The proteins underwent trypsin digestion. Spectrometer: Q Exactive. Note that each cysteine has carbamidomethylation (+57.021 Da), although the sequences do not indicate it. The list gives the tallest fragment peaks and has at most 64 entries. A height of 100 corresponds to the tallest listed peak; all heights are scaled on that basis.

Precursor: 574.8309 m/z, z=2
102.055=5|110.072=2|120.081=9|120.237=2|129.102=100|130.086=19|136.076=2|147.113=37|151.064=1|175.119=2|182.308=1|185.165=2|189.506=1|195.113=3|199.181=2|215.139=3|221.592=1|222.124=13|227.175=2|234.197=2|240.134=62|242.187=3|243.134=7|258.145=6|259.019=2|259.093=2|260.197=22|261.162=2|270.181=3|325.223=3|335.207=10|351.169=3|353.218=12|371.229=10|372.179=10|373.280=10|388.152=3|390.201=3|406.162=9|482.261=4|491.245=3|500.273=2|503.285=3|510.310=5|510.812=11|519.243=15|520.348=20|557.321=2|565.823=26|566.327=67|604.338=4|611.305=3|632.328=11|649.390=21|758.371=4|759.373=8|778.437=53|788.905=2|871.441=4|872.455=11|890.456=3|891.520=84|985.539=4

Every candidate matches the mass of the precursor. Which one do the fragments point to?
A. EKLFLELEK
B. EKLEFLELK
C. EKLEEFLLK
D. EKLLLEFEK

C, EKLEEFLLK.

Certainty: 0.99
Identified fragments:
147.113: y1
260.197: y2
373.280: y3
520.348: y4
649.390: y5
778.437: y6
891.520: y7
510.310: y8^2+
258.145: b2
371.229: b3
500.273: b4
129.102: y1-H2O
130.086: y1-NH3
242.187: y2-H2O
240.134: b2-H2O
353.218: b3-H2O
482.261: b4-H2O
611.305: b5-H2O
758.371: b6-H2O
102.055: a1
565.823: p-H2O^2+
199.181: internal LL-CO
215.139: internal LE-CO
227.175: internal LL
243.134: internal LE
259.093: internal EE
261.162: internal FL
372.179: internal LEE
388.152: internal EEF-H2O
390.201: internal EFL
406.162: internal EEF
503.285: internal EFLL
519.243: internal LEEF
120.081: immonium F